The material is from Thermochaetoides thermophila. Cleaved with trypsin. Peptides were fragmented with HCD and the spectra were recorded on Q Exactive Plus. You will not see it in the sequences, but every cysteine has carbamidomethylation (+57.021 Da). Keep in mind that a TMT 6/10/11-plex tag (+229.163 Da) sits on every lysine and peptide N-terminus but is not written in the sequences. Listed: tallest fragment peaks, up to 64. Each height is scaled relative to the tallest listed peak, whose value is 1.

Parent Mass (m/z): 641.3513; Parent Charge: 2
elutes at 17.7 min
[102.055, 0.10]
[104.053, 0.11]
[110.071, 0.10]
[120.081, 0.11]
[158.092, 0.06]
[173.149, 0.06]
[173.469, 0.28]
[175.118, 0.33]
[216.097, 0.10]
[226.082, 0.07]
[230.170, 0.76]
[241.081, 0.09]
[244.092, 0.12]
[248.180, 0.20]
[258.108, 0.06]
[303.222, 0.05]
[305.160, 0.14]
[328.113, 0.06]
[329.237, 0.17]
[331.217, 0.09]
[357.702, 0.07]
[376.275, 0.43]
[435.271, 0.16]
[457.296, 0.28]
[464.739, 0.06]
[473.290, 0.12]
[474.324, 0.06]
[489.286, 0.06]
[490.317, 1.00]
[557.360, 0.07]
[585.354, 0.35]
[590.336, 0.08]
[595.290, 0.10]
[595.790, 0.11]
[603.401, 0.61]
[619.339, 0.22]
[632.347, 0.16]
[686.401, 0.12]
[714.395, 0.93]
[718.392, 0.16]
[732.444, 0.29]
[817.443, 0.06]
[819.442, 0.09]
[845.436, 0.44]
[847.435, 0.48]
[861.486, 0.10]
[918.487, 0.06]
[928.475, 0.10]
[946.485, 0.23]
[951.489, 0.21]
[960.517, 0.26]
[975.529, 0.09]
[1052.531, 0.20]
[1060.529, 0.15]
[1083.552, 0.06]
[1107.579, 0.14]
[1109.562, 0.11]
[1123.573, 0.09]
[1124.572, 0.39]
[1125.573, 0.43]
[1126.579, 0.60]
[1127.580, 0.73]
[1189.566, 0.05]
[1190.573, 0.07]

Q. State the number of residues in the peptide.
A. Number of residues: 9.

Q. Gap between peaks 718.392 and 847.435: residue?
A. For a gap of 129.043, the match is glutamate (E), with residue mass 129.043.

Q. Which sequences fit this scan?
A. TGTTQELFR (prob. 0.99)

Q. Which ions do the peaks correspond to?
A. 230.170 -> cleaved tag, 847.435 -> b6, 175.118 -> y1, 960.517 -> b7, 951.489 -> y8, 718.392 -> b5, 632.347 -> p-H2O^2+, 435.271 -> y3, 1107.579 -> b8, 305.160 -> y2-NH3, 120.081 -> F immonium, 102.055 -> E immonium, 819.442 -> a6, 331.217 -> b1, 590.336 -> b4, 158.092 -> y1-NH3, 489.286 -> b3, 303.222 -> a1
Likely co-fragmented peptide: VQQEMTNEELNK, 3+, precursor 641.01. Ions: 376.275 -> y1, 457.296 -> b2, 490.317 -> y2, 585.354 -> b3, 603.401 -> y3, 714.395 -> b4, 732.444 -> y4, 845.436 -> b5, 861.486 -> y5, 946.485 -> b6, 975.529 -> y6, 1060.529 -> b7, 1189.566 -> b8